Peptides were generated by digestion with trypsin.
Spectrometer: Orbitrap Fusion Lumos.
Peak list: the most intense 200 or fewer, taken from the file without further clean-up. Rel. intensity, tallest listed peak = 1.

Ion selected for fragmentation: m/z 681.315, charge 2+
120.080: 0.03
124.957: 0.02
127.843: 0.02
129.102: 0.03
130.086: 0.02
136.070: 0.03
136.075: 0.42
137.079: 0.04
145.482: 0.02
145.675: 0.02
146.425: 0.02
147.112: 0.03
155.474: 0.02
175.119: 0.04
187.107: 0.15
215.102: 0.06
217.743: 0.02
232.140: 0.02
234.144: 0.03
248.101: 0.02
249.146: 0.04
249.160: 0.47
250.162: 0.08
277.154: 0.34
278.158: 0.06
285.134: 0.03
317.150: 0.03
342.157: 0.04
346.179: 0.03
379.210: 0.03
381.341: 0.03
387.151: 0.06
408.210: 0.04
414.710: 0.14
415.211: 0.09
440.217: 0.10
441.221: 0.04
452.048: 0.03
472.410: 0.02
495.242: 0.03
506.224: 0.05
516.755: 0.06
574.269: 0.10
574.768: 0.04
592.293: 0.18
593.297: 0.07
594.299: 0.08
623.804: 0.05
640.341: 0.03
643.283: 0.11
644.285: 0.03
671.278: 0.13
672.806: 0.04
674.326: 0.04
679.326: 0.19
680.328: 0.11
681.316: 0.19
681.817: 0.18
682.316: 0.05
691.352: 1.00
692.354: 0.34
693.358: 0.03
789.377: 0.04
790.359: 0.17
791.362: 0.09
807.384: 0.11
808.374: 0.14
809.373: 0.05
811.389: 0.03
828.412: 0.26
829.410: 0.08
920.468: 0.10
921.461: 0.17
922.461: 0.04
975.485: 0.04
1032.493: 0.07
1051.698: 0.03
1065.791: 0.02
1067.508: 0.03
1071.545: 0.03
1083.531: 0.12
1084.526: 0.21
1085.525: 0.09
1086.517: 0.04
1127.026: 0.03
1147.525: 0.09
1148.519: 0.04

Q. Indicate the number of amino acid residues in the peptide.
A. The peptide is 12 residues long.

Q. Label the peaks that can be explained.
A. {"175.119": "y1+ +R", "232.140": "y2+ +G", "379.210": "y3+ +F", "594.299": "y5+ +TN", "691.352": "y6+ +P", "346.179": "y6++", "828.412": "y7+ +H", "414.710": "y7++", "975.485": "y8+ +F", "1032.493": "y9+ +G", "516.755": "y9++", "1147.525": "y10+ +D", "574.269": "y10++", "623.804": "y11++ +V", "215.102": "b2+ +DV", "387.151": "b4+ +DG", "671.278": "b6+ +FH", "674.326": "y6-NH3+", "811.389": "y7-NH3+", "187.107": "a2+", "643.283": "a6+", "672.806": "precursor-NH3++", "681.316": "precursor++", "285.134": "internal FH", "342.157": "internal GFH", "120.080": "imm(F)", "415.211": "y7++ 13C", "574.768": "y10++ 13C", "644.285": "a6+ 13C", "681.817": "precursor++ 13C", "682.316": "precursor++ 13C2", "692.354": "y6+ 13C", "693.358": "y6+ 13C2", "829.410": "y7+ 13C", "1148.519": "y10+ 13C"}

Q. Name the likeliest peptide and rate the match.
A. DVDGFHPTNFGR
Confidence in the match: secure
Competing matches: none found
Probable second peptide in the scan: YLYIQSPSSSSK (2+, m/z 680.34): y1+ 147.112, y2+ 234.144, b2+ 277.154, y4+ 408.210, b3+ 440.217, y5+ 495.242, y6+ 592.293, y7+ 679.326, y8+ 807.384, y9+ 920.468, y10+ 1083.531